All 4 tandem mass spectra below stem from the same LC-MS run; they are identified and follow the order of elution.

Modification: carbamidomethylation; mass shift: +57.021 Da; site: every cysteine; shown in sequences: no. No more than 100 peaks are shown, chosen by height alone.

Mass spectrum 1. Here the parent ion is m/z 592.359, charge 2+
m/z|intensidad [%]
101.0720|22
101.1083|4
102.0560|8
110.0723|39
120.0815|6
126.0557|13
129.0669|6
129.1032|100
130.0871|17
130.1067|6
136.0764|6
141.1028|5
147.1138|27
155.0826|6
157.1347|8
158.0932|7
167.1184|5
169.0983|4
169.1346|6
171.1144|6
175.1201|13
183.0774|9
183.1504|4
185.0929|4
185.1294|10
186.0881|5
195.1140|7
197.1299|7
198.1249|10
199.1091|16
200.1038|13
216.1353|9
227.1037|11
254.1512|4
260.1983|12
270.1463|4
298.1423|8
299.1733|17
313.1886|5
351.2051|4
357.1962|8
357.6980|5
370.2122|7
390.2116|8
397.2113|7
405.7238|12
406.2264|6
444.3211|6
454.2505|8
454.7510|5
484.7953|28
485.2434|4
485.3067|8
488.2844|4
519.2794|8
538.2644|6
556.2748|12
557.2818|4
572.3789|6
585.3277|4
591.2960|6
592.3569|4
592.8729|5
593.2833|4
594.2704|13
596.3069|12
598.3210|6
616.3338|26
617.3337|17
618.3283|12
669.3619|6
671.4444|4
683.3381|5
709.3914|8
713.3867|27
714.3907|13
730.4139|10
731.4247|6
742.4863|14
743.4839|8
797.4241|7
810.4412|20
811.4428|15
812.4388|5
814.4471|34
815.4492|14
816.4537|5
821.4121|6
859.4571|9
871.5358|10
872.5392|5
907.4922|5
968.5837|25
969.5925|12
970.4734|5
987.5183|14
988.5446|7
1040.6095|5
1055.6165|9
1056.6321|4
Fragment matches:
147.1138 → y1 +K
260.1983 → y2 +L
444.3211 → y4 +AI
572.3789 → y5 +Q
671.4444 → y6 +V
742.4863 → y7 +A
871.5358 → y8 +E
968.5837 → y9 +P
484.7953 → y9++
1055.6165 → y10 +S
216.1353 → b2 +KS
313.1886 → b3 +P
129.1032 → y1-H2O
130.0871 → y1-NH3
198.1249 → b2-H2O
199.1091 → b2-NH3
907.4922 → b9-NH3
454.2505 → b9-NH3++
101.1083 → a1
592.3569 → precursor++
298.1423 → int PEA
299.1733 → int AVQ
370.2122 → int AVQA
397.2113 → int PEAV
596.3069 → int PEAVQA
101.0720 → imm(Q)
102.0560 → imm(E)
130.1067 → y1-H2O 13C
454.7510 → b9-NH3++ 13C
743.4839 → y7 13C
872.5392 → y8 13C
969.5925 → y9 13C
Peptide matches:
* KSPEAVQAILK [99%]
Observed mass: 1182.703 Da
Probable second peptide in the scan: APTASQLQAPPPPPSSTK [z=3] - b2 169.0983, b3 270.1463, y5 519.2794, b6 556.2748, y6 616.3338, b7 669.3619, y7 713.3867, b8 797.4241, y8 810.4412

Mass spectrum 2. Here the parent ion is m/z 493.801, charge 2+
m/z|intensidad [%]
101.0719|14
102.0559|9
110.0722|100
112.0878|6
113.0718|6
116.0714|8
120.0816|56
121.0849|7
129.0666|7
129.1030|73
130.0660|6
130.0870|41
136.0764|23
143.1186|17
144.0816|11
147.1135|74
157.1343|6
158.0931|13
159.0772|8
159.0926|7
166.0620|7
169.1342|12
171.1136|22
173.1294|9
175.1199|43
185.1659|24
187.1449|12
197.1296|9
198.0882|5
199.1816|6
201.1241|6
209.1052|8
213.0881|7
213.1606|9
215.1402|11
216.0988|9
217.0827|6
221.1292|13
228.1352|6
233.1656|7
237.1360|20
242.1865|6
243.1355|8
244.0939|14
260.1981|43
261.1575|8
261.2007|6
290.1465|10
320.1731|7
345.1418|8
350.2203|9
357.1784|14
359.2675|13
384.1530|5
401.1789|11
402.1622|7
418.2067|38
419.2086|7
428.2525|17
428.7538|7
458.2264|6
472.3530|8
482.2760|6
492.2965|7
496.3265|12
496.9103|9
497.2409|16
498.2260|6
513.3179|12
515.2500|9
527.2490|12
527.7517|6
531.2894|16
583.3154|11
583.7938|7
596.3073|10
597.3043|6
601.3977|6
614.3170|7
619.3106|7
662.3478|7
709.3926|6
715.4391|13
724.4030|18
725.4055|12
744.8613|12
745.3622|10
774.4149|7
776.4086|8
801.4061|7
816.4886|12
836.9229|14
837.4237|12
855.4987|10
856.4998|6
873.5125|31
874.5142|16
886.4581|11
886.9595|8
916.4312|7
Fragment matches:
147.1135 → y1 +K
260.1981 → y2 +I
359.2675 → y3 +V
472.3530 → y4 +L
601.3977 → y5 +E
715.4391 → y6 +N
816.4886 → y7 +T
873.5125 → y8 +G
171.1136 → b2 +LG
515.2500 → b5 +TNE
129.1030 → y1-H2O
130.0870 → y1-NH3
242.1865 → y2-H2O
855.4987 → y8-H2O
428.2525 → y8-H2O++
497.2409 → b5-H2O
498.2260 → b5-NH3
709.3926 → b7-H2O
143.1186 → a2
345.1418 → int TNE
357.1784 → int NEL
402.1622 → int GTNE
458.2264 → int TNEL
102.0559 → imm(E)
261.2007 → y2 13C
428.7538 → y8-H2O++ 13C
856.4998 → y8-H2O 13C
874.5142 → y8 13C
Peptide matches:
* LGTNELVIK [99%]
Observed mass: 985.587 Da

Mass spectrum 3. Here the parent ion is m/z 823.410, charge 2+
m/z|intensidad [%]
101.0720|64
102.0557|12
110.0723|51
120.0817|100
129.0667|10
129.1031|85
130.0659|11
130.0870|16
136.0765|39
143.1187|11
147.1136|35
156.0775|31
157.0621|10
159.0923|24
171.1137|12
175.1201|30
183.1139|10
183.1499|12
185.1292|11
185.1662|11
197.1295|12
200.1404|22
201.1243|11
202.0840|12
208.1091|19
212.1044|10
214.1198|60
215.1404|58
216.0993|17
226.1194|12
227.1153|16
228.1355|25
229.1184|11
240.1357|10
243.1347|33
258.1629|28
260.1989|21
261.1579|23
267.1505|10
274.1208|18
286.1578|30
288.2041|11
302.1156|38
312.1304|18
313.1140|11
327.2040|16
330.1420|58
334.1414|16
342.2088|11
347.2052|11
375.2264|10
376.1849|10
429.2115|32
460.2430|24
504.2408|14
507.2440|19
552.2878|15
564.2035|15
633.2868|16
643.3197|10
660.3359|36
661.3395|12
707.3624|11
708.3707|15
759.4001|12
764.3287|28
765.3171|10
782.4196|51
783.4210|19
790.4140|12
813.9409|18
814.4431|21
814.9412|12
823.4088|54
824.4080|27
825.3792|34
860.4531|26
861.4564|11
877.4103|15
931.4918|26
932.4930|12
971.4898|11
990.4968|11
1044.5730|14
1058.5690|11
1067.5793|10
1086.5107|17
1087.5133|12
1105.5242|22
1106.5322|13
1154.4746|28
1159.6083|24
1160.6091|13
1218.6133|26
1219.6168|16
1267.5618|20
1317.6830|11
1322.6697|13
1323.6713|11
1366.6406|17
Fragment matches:
147.1136 → y1 +K
507.2440 → y5
707.3624 → y7 +TV
1086.5107 → y10 +DTY
243.1347 → b2 +EI
129.1031 → y1-H2O
130.0870 → y1-NH3
429.2115 → b4-H2O
102.0557 → a1
215.1404 → a2
823.4088 → precursor++
120.0817 → imm(F)
136.0765 → imm(Y)
1087.5133 → y10 13C
Peptide matches:
* EIFGLDTYTVGESSK [90%]
Observed mass: 1644.805 Da
Probable second peptide in the scan: NSQVIDLIMEQDNK [z=2] - b2 202.0840, y2 261.1579, b3 330.1420, y3 376.1849, y4 504.2408, y5 633.2868, y6 764.3287, y7 877.4103, y8 990.4968, y9 1105.5242, y10 1218.6133, y11 1317.6830

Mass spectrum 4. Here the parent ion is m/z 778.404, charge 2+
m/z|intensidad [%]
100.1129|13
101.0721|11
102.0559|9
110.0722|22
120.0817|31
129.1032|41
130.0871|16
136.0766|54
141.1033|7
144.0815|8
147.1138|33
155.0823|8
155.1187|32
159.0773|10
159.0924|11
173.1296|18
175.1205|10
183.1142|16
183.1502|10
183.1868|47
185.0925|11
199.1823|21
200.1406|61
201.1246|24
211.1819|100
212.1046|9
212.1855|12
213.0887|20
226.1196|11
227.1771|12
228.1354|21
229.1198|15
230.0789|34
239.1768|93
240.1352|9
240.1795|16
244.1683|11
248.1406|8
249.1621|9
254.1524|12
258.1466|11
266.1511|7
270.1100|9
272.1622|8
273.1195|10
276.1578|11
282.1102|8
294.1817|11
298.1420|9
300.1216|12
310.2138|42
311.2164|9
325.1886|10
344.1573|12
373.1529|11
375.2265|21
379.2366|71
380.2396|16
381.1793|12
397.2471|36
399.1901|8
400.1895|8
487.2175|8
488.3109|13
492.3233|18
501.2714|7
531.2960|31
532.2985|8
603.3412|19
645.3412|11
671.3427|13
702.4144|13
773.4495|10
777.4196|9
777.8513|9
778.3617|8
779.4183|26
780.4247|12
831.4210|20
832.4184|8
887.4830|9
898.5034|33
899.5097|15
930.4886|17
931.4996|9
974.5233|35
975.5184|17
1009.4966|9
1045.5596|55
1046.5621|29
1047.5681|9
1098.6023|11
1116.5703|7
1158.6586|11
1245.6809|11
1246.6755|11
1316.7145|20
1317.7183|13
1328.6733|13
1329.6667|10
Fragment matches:
147.1138 → y1 +K
531.2960 → y4 +PWT
645.3412 → y5 +N
831.4210 → y6 +W
930.4886 → y7 +V
1328.6733 → y11
228.1354 → b2 +NL
325.1886 → b3 +P
129.1032 → y1-H2O
130.0871 → y1-NH3
200.1406 → a2
159.0924 → imm(W)
532.2985 → y4 13C
832.4184 → y6 13C
931.4996 → y7 13C
1329.6667 → y11 13C
Peptide matches:
* NLPDSVVWNPWTK [99%]
Observed mass: 1554.793 Da

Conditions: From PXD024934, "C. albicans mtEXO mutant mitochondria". The biological material was derived from Candida albicans. Enzyme used for proteolysis: trypsin. Setup: LTQ Orbitrap Elite, HCD.